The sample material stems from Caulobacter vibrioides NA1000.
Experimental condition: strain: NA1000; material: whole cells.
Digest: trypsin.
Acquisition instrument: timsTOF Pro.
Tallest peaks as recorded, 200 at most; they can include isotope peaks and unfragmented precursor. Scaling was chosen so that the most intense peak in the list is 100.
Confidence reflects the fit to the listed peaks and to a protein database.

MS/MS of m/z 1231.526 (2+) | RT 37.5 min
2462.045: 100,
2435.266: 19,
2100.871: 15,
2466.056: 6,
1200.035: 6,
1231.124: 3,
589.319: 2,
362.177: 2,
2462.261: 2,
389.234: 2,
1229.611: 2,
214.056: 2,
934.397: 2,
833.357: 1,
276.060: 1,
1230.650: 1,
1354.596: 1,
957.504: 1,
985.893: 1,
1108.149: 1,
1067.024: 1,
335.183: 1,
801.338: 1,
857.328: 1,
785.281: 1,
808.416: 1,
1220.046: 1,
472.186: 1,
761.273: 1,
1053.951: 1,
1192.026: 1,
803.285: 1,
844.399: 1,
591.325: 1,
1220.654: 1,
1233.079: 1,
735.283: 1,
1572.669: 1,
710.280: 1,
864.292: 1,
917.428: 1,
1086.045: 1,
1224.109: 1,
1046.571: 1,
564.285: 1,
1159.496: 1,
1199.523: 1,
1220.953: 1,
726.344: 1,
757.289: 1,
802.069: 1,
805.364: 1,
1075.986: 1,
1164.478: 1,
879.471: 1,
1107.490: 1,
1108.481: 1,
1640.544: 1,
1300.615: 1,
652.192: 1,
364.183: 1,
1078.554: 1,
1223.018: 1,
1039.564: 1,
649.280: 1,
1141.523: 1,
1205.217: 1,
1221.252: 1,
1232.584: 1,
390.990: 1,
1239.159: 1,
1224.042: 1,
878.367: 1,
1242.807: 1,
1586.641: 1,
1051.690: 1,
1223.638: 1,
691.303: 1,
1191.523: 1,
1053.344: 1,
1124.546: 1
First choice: TM[+15.9949]IPC[+57.0215]DVTDDASM[+15.9949]DAAFAEIEK, 60%
Precursor neutral mass: 2461.037 Da
What each peak is: 362.177: b3+ | 389.234: y3+ | 589.319: y5+ | 833.357: b7+ | 934.397: b8+ | 1107.490: y20++ | 1199.523: prec-CH4SO++ | 1223.018: prec-NH3++ | 2100.871: y19+ | 2462.045: prec+